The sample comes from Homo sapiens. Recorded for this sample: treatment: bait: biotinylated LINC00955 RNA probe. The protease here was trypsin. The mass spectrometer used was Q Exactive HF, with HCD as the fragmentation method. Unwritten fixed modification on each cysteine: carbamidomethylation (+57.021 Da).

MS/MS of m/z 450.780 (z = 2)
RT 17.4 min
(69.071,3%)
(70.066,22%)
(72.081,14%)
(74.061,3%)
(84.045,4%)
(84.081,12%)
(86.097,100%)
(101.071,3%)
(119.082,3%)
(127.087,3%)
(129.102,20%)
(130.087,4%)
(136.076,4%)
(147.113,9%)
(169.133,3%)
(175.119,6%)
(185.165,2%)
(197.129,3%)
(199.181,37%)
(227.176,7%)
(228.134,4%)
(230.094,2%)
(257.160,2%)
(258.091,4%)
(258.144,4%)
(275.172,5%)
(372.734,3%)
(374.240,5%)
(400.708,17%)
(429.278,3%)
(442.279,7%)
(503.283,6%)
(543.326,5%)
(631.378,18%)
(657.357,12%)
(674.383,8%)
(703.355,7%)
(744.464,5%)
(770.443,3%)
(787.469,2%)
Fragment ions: y1 +K at 147.113; y2 +Q at 275.172; y3 +V at 374.240; y4 +E at 503.283; y5 +K[+43.0058] at 674.383; y6 +I at 787.469; b2 +II at 227.176; y1-H2O at 129.102; y1-NH3 at 130.087; y2-H2O at 257.160; y2-NH3 at 258.144; y5-NH3 at 657.357; y6-NH3 at 770.443; a2 at 199.181; int(VQ) at 228.134; imm(V) at 72.081; imm(E-H2O) at 84.045; imm(K-NH3) at 84.081; imm(L/I) at 86.097; imm(Q) at 101.071
Proposed peptide: IIK[+43.0058]EVQK (0.90)
Modifications: carbamylation on K3
Observed mass: 899.545 Da
Stretches of unproven order: none